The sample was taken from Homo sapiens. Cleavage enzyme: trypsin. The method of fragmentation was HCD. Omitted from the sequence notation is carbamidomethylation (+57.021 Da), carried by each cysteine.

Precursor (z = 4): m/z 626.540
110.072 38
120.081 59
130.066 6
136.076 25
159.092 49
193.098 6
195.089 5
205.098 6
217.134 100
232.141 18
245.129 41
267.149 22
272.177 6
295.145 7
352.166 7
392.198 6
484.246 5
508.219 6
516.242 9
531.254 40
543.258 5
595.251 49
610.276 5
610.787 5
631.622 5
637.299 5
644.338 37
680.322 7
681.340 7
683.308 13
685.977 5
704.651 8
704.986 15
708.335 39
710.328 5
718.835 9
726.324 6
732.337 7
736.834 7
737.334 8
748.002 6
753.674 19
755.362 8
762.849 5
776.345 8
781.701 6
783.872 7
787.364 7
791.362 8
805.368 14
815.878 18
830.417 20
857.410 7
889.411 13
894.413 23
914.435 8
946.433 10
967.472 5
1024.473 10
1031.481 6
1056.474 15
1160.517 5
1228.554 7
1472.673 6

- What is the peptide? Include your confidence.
  PFFGYNFGHYLEHWLSM[Oxidation]EGR
Probability correct: 99%
Other contenders: n/a

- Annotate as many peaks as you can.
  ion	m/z
y2 +GR	232.141
y4 +M[Oxidation]E	508.219
y5 +S	595.251
y6 +L	708.335
y7 +W	894.413
y8 +H	1031.481
y8++	516.242
y9 +E	1160.517
y10++ +L	637.299
y11++ +Y	718.835
y12++ +H	787.364
y13++ +G	815.878
y14++ +F	889.411
y15++ +N	946.433
y17++ +GY	1056.474
y17+++	704.651
y18+++ +F	753.674
b2 +PF	245.129
b3 +F	392.198
b6 +GYN	726.324
b12	1472.673
b12++	736.834
b13++ +H	805.368
y5-CH4SO	531.254
y6-CH4SO	644.338
y7-CH4SO	830.417
y8-CH4SO	967.472
y11-NH3++	710.328
y12-CH4SO++	755.362
y13-CH4SO++	783.872
y14-CH4SO++	857.410
y15-CH4SO++	914.435
y17-CH4SO++	1024.473
a2	217.134
int GH	195.089
int FG	205.098
int FF-CO	267.149
int FF	295.145
int FFG	352.166
int HYLE	543.258
imm H	110.072
imm F	120.081
imm Y	136.076
imm W	159.092
y17+++ isotope	704.986
b12++ isotope	737.334

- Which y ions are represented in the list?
  y2, y4, y5, y6, y7, y8, y9, y10, y11, y12, y13, y14, y15, y17 and y18.

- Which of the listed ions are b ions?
  b2, b3, b6, b12 and b13.